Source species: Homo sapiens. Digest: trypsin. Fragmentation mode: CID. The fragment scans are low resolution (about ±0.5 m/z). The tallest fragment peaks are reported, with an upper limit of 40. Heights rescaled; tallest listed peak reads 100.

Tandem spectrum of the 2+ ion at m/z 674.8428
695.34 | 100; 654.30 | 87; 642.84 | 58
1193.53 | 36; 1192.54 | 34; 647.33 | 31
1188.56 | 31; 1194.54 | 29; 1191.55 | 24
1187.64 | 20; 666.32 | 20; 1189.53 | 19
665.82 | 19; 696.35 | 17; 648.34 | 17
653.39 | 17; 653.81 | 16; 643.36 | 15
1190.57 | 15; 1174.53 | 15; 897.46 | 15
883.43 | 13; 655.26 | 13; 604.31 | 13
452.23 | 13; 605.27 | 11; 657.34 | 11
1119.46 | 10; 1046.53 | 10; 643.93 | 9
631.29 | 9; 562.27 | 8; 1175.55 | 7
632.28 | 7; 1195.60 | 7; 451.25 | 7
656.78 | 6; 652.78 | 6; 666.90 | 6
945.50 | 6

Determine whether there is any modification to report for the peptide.
Yes. Modification list: a TMTpro tag on the N-terminus.

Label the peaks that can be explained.
y5 = 695.34, y7 +SD = 897.46, b1 +(tmtpro)-F = 452.23, b3 +SD = 654.30, b5 +TQ = 883.43, b6 +Y = 1046.53, b7 +Q = 1174.53, parent-H2O^2+ = 665.82, b3 13C = 655.26, y5 13C = 696.35, b7 13C = 1175.55

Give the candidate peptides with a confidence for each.
(tmtpro)-FSDTQYQR
ID confidence: strong

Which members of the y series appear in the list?
y5 and y7.

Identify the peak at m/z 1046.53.
m/z 1046.53 represents b6, namely the first 6 residues (FSDTQY), charge 1+.